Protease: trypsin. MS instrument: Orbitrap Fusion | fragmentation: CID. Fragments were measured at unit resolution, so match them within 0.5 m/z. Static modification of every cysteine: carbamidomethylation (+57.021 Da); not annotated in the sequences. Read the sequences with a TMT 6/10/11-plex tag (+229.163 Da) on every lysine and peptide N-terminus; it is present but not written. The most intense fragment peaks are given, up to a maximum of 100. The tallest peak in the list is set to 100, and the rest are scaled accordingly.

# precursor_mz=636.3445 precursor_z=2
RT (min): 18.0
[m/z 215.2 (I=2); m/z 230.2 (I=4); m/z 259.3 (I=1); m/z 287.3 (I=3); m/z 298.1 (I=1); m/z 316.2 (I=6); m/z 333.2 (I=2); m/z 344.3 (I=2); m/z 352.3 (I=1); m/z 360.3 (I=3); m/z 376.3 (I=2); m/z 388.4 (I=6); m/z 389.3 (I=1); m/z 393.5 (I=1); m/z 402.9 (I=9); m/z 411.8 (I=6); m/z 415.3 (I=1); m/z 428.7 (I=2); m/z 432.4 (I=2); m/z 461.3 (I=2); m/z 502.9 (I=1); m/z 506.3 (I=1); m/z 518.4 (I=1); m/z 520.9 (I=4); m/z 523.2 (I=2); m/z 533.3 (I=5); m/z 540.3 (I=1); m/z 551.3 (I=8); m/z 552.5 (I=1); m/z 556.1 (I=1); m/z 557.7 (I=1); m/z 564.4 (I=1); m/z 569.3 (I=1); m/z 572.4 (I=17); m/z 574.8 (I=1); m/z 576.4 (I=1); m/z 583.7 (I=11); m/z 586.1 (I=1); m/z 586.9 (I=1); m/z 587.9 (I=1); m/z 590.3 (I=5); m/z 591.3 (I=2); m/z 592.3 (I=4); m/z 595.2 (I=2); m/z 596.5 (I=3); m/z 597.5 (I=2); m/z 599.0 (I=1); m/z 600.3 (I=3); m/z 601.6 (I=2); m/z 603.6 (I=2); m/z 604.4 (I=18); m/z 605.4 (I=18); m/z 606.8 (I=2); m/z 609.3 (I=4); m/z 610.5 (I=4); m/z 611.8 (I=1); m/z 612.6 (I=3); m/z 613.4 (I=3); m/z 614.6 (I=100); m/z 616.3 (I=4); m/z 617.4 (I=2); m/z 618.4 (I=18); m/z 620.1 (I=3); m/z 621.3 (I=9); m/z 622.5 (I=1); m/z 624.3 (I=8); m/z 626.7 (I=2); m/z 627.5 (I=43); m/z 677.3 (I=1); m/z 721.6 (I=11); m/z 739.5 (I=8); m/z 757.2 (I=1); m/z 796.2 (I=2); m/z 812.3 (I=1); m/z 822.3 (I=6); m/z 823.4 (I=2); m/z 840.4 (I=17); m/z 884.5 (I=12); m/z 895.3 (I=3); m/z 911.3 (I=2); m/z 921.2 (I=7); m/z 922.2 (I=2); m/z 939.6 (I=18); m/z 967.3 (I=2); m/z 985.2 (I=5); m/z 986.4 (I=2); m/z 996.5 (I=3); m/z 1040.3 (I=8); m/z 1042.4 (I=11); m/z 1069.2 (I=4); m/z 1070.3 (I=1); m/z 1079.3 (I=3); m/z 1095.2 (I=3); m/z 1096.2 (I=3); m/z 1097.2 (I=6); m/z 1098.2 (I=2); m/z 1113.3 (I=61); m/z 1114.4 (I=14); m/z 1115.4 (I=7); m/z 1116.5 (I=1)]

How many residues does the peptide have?
The peptide is 10 residues long.

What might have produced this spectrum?
GTYSTTVTGR
Estimated confidence: 99%

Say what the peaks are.
y2-NH3+ 215.2; b1+ 287.3; y3-NH3+ 316.2; a2+ 360.3; b2+ 388.4; b2+ 13C 389.3; y4+ 432.4; a3+ 523.2; b3+ 551.3; b3+ 13C 552.5; prec-H2O++ 627.5; y7+ 721.6; b5+ 739.5; b6+ 840.4; y8+ 884.5; b7+ 939.6

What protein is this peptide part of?
Apolipoprotein(a) (LPA, P08519), residues 38 to 47.

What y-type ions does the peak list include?
y4, y7 and y8.

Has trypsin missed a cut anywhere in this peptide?
No site was missed.